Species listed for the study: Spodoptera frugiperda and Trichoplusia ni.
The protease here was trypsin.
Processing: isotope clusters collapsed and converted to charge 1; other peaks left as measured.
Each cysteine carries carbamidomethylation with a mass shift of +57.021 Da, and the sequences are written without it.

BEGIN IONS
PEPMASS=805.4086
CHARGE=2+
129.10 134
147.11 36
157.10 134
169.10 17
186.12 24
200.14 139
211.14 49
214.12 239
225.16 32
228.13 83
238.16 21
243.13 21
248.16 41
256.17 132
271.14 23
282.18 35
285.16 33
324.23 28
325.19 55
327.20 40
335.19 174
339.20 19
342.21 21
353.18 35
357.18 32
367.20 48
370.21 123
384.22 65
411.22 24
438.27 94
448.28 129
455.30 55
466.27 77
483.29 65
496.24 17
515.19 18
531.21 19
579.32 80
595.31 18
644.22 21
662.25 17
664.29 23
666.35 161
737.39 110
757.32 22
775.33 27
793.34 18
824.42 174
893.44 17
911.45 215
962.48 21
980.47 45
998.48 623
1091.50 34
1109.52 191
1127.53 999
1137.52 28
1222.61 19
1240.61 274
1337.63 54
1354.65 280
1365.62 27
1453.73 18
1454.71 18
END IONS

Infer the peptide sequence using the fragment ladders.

The precursor ion (m/z 805.4086, charge 2+) has a neutral mass of 1608.803 Da.

y series from the C-terminal end, starting value H2O + H+ (19.018):
y1 147.11: +128.09 = K
y2 248.16: +101.05 = T
y3 335.19: +87.03 = S
y4 448.28: +113.09 = L/I
y5 579.32: +131.04 = M
y6 666.35: +87.03 = S
y7 737.39: +71.04 = A
y8 824.42: +87.03 = S
y9 911.45: +87.03 = S
y10 998.48: +87.03 = S
y11 1127.53: +129.05 = E
y12 1240.61: +113.08 = L/I
y13 1354.65: +114.04 = N
y14 1453.73: +99.08 = V
Beyond the last y ion, up to the whole peptide (MH+): 156.08 = tentatively G + V, order unknown

From the N-terminus, the b series, with one proton (1.007) as its origin:
b? 157.10: +156.09 = tentatively R, or G + V, order unknown
b? 256.17: +99.07 = V
b? 370.21: +114.04 = N
b? 483.29: +113.08 = L/I

So far the sequence reads [gap 156.09]VNLESSSASMLSTK, with masses in place of the unread parts. Leu and Ile weigh the same, so both are written L.

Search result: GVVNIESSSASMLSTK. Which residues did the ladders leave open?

- GV: calculated 156.090, observed 156.09
The peptide's calculated mass is 1608.803 Da.

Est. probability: 0.99
Assignments: y(11) (1127.53), y(10) (998.48), y(13) (1354.65), y(12) (1240.61), int(VN) (214.12), y(9) (911.45), y(11)-H2O (1109.52), y(3) (335.19), y(8) (824.42), y(6) (666.35), int(NI-CO) (200.14), a(2) (129.10), b(2) (157.10), b(3) (256.17), y(4) (448.28), b(4) (370.21), y(7) (737.39), int(NI) (228.13), y(5) (579.32), b(5)-NH3 (466.27), b(5) (483.29), a(5) (455.30), y(13)-NH3 (1337.63), y(10)-H2O (980.47), y(2) (248.16), int(VNI) (327.20), y(1) (147.11), b(4)-NH3 (353.18), int(NIE) (357.18), int(VN-CO) (186.12), a(4) (342.21), b(3)-H2O (238.16), int(IE) (243.13), y(12)-H2O (1222.61), y(14) (1453.73), b(6)-NH3 (595.31), y(9)-H2O (893.44)